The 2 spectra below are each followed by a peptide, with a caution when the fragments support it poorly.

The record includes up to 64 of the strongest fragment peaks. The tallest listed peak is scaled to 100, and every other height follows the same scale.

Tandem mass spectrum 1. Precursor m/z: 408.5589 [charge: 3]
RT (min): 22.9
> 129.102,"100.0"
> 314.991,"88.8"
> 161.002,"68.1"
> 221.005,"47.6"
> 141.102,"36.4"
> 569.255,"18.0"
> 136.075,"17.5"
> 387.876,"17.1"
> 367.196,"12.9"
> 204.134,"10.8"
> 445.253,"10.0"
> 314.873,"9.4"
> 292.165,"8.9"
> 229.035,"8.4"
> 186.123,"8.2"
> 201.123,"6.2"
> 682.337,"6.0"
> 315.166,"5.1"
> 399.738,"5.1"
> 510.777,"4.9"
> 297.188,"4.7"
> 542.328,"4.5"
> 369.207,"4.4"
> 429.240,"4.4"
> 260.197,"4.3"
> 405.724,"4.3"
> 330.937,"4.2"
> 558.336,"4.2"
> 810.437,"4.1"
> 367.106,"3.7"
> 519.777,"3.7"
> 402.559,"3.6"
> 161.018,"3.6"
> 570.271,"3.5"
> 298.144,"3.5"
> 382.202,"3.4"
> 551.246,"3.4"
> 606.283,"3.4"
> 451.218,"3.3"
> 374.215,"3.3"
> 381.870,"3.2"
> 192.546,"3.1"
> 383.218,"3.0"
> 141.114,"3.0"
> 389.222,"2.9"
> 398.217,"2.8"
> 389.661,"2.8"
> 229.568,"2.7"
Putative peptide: [Carbamidomethyl]-KEVKLSDYKG [30%]; KE[Carbamidomethyl]VKLSDYKG [30%]; K[Carbamidomethyl]EVKLSDYKG [25%]
Same sequence; the site is what is uncertain.
Precursor neutral mass: 1222.655 Da
Annotation, taking the likeliest candidate: imm(Y) (136.075) | b(1) (186.123) | y(2) (204.134) | b(2)-NH3 (298.144) | b(2) (315.166) | y(3) (367.196) | prec-H2O+++ (402.559) | y(7)++ (405.724) | b(7)++ (429.240) | b(8)++ (510.777) | y(9)++ (519.777) | b(4) (542.328) | y(5)-H2O (551.246) | y(5) (569.255) | y(6) (682.337) | y(7) (810.437)

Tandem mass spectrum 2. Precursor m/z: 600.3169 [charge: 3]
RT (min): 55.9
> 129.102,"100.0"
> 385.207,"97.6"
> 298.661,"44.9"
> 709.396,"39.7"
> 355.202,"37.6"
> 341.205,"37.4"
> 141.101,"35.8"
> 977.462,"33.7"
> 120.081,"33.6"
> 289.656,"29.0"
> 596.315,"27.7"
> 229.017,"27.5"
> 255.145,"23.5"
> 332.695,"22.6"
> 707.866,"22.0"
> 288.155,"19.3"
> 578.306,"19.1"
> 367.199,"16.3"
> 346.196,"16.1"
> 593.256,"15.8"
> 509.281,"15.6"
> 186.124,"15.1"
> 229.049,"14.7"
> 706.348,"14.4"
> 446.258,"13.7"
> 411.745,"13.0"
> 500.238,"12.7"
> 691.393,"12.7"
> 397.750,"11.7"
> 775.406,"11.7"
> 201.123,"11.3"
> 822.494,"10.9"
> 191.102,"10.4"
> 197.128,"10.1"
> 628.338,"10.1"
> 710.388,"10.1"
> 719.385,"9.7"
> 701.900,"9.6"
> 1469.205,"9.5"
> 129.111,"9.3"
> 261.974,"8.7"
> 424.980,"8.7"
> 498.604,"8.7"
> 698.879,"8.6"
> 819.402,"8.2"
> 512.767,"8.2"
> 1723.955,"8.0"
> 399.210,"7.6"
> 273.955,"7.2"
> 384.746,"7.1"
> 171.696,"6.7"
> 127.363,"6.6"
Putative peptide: [Carbamidomethyl]-KSVHSLISDFKDPPTA [65%]; KSVH[Carbamidomethyl]SLISDFKDPPTA [20%]; anything else [15%]
Same sequence; the site is what is uncertain.
Precursor neutral mass: 1797.929 Da
Annotation, taking the likeliest candidate: imm(F) (120.081) | b(1) (186.124) | y(2) (191.102) | SL internal (201.123) | b(4)++ (255.145) | y(3) (288.155) | b(5)-H2O++ (289.656) | b(5)++ (298.661) | b(6)-H2O++ (346.196) | b(6)++ (355.202) | y(4)-H2O (367.199) | y(4) (385.207) | b(7)++ (411.745) | b(8)-H2O++ (446.258) | y(5) (500.238) | b(4) (509.281) | b(9)++ (512.767) | b(5)-H2O (578.306) | b(5) (596.315) | y(6) (628.338) | b(6)-H2O (691.393) | b(12)++ (707.866) | b(6) (709.396) | y(7) (775.406) | b(7) (822.494) | y(9) (977.462)

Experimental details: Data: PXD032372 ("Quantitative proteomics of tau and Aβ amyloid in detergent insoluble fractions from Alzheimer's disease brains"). Sample organism: Homo sapiens. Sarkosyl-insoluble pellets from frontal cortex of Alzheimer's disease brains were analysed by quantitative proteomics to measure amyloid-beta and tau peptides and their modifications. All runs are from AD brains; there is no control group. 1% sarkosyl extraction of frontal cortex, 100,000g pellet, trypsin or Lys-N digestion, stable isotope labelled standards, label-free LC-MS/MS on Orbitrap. For digestion, Lys-N was used. How were the spectra acquired? On Orbitrap Eclipse, using HCD.